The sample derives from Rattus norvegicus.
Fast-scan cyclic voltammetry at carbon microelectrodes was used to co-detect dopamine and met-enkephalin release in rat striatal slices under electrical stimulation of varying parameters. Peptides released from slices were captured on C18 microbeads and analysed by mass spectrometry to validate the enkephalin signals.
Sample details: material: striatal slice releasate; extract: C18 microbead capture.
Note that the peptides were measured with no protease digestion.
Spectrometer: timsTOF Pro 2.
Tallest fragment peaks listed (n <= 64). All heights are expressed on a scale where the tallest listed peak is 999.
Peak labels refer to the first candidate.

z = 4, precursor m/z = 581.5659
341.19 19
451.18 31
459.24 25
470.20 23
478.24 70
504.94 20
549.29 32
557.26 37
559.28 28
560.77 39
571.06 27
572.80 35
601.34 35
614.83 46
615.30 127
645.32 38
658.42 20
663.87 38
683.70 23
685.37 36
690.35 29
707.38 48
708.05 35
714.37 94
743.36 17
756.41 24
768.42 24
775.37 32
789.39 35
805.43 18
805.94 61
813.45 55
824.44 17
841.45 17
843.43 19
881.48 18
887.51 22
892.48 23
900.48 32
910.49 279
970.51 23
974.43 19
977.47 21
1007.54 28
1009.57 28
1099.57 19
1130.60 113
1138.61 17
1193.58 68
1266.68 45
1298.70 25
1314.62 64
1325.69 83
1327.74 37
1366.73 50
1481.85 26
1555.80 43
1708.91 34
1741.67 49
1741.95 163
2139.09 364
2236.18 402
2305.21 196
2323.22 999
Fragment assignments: {"478.24": "y4", "615.30": "y5", "714.37": "y6", "813.45": "y7", "910.49": "y8", "1009.57": "y9", "1138.61": "y10", "1266.68": "y11", "1555.80": "y14", "2139.09": "y20", "2236.18": "y21", "768.42": "b8", "707.38": "b14++", "805.43": "b16++", "1708.91": "b17", "892.48": "y8-H2O", "2323.22": "parent"}
Likeliest peptide: SPGGVKLETSTKEVPVVHTETK [very high, 99%]
Mods: none
Cleavages seen: 11 of 21
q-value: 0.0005
Stretches of unproven order: G3-E8, T9-T11, T19-K22